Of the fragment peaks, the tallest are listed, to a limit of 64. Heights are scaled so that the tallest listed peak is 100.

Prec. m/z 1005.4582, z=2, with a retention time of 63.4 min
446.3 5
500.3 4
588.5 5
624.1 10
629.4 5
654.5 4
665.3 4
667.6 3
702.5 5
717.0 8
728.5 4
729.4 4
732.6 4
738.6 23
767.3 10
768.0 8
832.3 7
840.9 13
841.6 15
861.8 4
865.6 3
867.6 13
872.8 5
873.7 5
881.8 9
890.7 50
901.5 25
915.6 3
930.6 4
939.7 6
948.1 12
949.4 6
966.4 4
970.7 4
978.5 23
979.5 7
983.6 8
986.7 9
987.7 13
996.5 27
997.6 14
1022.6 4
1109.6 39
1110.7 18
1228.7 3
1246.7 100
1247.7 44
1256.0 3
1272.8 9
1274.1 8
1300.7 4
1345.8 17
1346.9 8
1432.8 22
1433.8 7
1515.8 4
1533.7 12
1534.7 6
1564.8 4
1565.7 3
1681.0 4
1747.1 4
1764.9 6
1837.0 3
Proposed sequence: DDVFTSVHIEEYEAEAR (99%)
Theoretical neutral mass: 2008.9014 Da; Precursor mass error: +0.2 ppm; Intensity explained: 70%; Backbone bonds with an ion: 12 of 16; Species: Butyrivibrio fibrisolvens; Order not fixed by the main ion series: I9-E10, Y12-E13, A14-E15, A16-R17
Peak labels: y4 = 446.3 | y10++ = 624.1 | b6 = 665.3 | y12++ = 717.0 | y6 = 738.6 | y13++ = 767.3 | y14++ = 840.9 | y7 = 867.6 | y15-H2O++ = 881.8 | y15++ = 890.7 | b8 = 901.5 | y16++ = 948.1 | y8-H2O = 978.5 | y9 = 1109.6 | y9 13C = 1110.7 | y10-H2O = 1228.7 | y10 = 1246.7 | y10 13C = 1247.7 | b11 = 1272.8 | y11 = 1345.8 | y11 13C = 1346.9 | y12 = 1432.8 | y12 13C = 1433.8 | y13-H2O = 1515.8 | y13 = 1533.7 | y13 13C = 1534.7 | b13 = 1564.8 | b13 13C = 1565.7 | y14 = 1681.0 | b15 = 1764.9

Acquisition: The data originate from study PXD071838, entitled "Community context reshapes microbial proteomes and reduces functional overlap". Enzyme: trypsin. Fragmentation method: CID. Fragment m/z values are accurate only to about 0.5.